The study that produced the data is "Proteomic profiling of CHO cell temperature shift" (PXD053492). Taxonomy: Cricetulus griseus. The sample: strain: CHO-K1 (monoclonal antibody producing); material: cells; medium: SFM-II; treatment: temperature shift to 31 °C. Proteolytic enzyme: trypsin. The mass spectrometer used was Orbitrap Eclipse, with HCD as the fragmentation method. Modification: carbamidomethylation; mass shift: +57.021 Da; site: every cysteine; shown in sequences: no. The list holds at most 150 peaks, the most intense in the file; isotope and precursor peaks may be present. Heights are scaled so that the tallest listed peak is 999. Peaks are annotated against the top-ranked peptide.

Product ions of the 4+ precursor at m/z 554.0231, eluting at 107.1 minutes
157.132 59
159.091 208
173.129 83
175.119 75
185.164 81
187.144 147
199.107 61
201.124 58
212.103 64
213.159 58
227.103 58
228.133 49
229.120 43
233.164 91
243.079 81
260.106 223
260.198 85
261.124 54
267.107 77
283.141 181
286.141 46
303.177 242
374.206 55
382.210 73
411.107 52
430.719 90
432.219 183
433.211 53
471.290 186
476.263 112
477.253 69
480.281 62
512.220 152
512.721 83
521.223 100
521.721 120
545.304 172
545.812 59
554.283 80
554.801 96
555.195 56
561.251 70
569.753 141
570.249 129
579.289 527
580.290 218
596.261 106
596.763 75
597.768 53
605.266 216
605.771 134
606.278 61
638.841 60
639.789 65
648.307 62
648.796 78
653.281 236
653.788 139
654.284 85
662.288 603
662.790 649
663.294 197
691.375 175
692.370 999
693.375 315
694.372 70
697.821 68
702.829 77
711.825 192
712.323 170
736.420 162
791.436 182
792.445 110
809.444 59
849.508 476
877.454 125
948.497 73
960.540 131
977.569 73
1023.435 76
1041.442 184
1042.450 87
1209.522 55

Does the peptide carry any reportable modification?
No, nothing to report.

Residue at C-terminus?
Arginine, symbol R.

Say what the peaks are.
175.119 is y1 +R, 303.177 is y2 +Q, 432.219 is y3 +E, 579.289 is y4 +F, 692.370 is y5 +L, 791.436 is y6 +V, 267.107 is b2 +EH, 1041.442 is b8, 521.223 is b8^2, 569.753 is b9^2 +P, 1209.522 is b10 +A, 605.266 is b10^2, 662.288 is b11^2 +N, 711.825 is b12^2 +V, 1023.435 is b8-18, 512.220 is b8-18^2, 596.261 is b10-18^2, 653.281 is b11-18^2, 702.829 is b12-18^2, 283.141 is internal-PAN, 382.210 is internal-PANV, 512.721 is b8-18^2 iso1, 521.721 is b8^2 iso1, 580.290 is y4 iso1, 596.763 is b10-18^2 iso1, 605.771 is b10^2 iso1, 606.278 is b10^2 iso2, 653.788 is b11-18^2 iso1, 654.284 is b11-18^2 iso2, 662.790 is b11^2 iso1, 663.294 is b11^2 iso2, 693.375 is y5 iso1, 694.372 is y5 iso2, 712.323 is b12^2 iso1, 792.445 is y6 iso1, 1042.450 is b8 iso1

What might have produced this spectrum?
EHDFFHLDPANVVLFEQR (confidence 0.99)
Another precursor seems to contribute: IVEPYIAWGYPNLK, charge 3, m/z 554.97; its peaks: 213.159 is b2, 260.198 is y2, 471.290 is y4, 691.375 is y6, 877.454 is y7, 948.497 is y8